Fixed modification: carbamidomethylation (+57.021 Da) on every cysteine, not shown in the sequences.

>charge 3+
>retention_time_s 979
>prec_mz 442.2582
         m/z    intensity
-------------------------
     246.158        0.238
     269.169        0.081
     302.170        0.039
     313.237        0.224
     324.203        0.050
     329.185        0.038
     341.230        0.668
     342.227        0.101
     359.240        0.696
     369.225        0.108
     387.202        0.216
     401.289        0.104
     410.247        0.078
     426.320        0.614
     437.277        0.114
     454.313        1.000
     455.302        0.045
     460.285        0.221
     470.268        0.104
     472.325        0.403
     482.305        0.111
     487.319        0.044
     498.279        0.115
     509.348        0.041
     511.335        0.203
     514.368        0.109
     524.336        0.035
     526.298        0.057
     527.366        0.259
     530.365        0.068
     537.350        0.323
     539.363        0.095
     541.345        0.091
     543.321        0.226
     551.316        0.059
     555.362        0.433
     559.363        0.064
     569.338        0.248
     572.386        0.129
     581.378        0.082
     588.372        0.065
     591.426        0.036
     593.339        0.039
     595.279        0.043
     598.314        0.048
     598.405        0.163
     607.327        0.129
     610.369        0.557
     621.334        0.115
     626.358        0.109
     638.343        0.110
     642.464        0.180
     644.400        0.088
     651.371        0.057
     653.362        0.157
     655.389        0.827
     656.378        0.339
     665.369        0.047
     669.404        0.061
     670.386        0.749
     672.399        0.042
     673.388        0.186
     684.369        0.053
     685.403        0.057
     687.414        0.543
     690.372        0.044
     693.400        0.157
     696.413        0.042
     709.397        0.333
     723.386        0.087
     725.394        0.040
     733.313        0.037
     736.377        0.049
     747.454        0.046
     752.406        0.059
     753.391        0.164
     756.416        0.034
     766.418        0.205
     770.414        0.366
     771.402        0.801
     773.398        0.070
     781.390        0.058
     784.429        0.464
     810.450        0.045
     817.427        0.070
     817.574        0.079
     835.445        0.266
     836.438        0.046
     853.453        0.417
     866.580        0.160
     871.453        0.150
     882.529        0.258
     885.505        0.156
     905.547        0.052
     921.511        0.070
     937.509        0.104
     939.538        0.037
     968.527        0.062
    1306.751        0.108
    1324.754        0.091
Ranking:
#1 RIALTDNS[Dehydrated]LIAR (fairly confident, 85%)
PTMs: dehydration on S8 | Formula: C57H101N19O17 | Calculated mass: 1323.7623 Da | Share of listed intensity explained: 49% | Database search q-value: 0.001 | Protein match: Large ribosomal subunit protein uL30 (Rpl7, P14148) | Location: 188-199 | Organism: Mus musculus | Neutral mass: 1323.753 Da | Residues whose order the peaks leave open: R1-A3, A11-R12
Peak annotations:
246.158 → y2
313.237 → a3
324.203 → b3-NH3
341.230 → b3
359.240 → y3
426.320 → a4
454.313 → b4
455.302 → y4-NH3
472.325 → y4
527.366 → a5
537.350 → b5-H2O
541.345 → y5
555.362 → b5
653.362 → b6-NH3
655.389 → y6
670.386 → b6
752.406 → y7-H2O
753.391 → y7-NH3
766.418 → b7-H2O
770.414 → y7
784.429 → b7
835.445 → b8-H2O
853.453 → b8
871.453 → y8

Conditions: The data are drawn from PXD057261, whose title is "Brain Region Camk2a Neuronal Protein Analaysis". The sample analysed here came from Mus musculus. Conditions of this sample: extract: BONCAT-labelled protein enrichment (DBCO beads). The enzyme used for digestion was trypsin. Mass spectrometer: timsTOF Pro.